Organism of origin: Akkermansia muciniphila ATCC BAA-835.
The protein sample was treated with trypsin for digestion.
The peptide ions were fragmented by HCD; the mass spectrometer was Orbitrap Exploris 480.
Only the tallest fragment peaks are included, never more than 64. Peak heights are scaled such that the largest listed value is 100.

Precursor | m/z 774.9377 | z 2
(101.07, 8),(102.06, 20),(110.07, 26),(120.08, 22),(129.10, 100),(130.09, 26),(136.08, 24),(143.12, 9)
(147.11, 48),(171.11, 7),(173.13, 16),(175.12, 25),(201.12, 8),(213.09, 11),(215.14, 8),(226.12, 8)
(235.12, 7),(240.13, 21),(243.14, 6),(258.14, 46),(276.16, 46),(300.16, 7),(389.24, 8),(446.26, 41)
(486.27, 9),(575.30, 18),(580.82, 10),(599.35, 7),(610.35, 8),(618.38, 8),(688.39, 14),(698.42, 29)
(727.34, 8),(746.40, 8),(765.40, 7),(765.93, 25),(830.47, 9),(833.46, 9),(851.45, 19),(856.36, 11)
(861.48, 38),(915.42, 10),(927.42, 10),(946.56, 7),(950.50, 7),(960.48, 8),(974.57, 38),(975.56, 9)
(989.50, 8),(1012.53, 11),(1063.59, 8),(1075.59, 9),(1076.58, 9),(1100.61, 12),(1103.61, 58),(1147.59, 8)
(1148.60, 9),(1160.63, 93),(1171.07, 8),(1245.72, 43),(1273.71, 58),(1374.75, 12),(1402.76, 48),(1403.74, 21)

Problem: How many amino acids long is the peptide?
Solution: 13 residues.

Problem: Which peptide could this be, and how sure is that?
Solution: SIERLVYLEGIEK (confidence 99%)

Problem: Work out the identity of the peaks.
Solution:
147.11,y1
276.16,y2
389.24,y3
446.26,y4
575.30,y5
688.39,y6
851.45,y7
610.35,y10^2
201.12,b2
486.27,b4
599.35,b5
698.42,b6
861.48,b7
974.57,b8
1103.61,b9
1160.63,b10
580.82,b10^2
1273.71,b11
1402.76,b12
129.10,y1-H2O
130.09,y1-NH3
258.14,y2-H2O
173.13,a2
1245.72,a11
765.93,p-H2O^2
143.12,int. GI-CO
171.11,int. GI
215.14,int. IE-CO
243.14,int. IE
300.16,int. LEG
102.06,immonium E
136.08,immonium Y

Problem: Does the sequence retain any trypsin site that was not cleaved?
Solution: The number of missed sites is 1: after R4.

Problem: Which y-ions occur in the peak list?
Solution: y1, y2, y3, y4, y5, y6, y7 and y10.

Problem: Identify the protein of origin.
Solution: Small ribosomal subunit protein uS2 (rpsB, B2UPX6), residues 110 to 122.

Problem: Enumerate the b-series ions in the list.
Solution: b2, b4, b5, b6, b7, b8, b9, b10, b11 and b12.